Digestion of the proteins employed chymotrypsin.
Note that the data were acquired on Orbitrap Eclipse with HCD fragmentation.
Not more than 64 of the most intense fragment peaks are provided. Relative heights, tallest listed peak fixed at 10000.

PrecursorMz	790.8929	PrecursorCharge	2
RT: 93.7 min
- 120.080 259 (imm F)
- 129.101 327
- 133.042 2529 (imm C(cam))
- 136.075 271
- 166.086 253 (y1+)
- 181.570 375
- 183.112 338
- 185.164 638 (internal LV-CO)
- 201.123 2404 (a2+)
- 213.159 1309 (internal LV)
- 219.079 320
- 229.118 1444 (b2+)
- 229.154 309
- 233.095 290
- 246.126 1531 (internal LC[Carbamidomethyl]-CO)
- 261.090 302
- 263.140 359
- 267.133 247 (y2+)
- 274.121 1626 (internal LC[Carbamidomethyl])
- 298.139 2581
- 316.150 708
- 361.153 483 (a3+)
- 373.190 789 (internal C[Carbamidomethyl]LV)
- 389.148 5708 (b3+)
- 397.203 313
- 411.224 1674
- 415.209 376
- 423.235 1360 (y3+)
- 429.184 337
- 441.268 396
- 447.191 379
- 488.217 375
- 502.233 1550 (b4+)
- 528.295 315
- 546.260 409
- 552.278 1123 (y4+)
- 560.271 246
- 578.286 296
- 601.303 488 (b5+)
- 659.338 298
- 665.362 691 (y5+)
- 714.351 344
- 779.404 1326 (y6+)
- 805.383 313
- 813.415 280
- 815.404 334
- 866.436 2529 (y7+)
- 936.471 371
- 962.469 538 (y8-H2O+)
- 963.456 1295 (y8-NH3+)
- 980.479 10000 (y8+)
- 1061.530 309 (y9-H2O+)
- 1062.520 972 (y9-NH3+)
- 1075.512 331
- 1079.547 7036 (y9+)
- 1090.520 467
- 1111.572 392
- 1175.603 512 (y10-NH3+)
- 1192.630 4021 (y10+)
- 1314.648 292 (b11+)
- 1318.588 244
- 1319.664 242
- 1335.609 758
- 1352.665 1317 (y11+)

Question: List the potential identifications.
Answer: DLC[Carbamidomethyl]LVNSNLERTF (99%)

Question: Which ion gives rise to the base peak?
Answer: m/z 980.479 corresponds to y8+, i.e. the last 8 residues (NSNLERTF), charge 1+.

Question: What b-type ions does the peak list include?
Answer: b2, b3, b4, b5 and b11.

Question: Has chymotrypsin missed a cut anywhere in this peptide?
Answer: Total missed: 3 (after L2, L4 and L9).

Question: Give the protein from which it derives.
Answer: MAGUK p55 subfamily member 2 (MPP2, Q14168), residues 541 to 553.